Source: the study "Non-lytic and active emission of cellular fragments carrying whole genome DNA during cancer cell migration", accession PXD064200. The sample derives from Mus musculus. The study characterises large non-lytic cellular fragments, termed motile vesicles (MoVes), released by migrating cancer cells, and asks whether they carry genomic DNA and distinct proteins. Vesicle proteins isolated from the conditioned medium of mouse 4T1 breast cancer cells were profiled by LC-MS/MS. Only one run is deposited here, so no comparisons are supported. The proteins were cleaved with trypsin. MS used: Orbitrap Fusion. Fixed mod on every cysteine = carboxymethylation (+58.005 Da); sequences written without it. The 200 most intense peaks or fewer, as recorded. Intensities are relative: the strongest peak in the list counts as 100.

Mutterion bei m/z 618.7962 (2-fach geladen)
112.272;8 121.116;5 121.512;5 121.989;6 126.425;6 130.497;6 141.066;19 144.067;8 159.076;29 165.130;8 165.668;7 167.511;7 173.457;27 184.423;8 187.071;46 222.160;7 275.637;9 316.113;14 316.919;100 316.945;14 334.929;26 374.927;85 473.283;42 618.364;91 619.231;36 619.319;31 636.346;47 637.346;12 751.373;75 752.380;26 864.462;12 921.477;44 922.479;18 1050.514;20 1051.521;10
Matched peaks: 473.28 y(5), 636.35 y(6), 751.37 y(7), 864.46 y(8), 921.48 y(9), 1050.51 y(10), 187.07 b(2), 316.11 b(3), 159.08 a(2), 637.35 y(6) iso1, 752.38 y(7) iso1, 922.48 y(9) iso1, 1051.52 y(10) iso1
Match: GEEGLDYGGIAR
Confidence: 0.50
Other possibilities: GEEGLDYGGLAR (confidence 0.50)
I/L variants: identical fragment masses.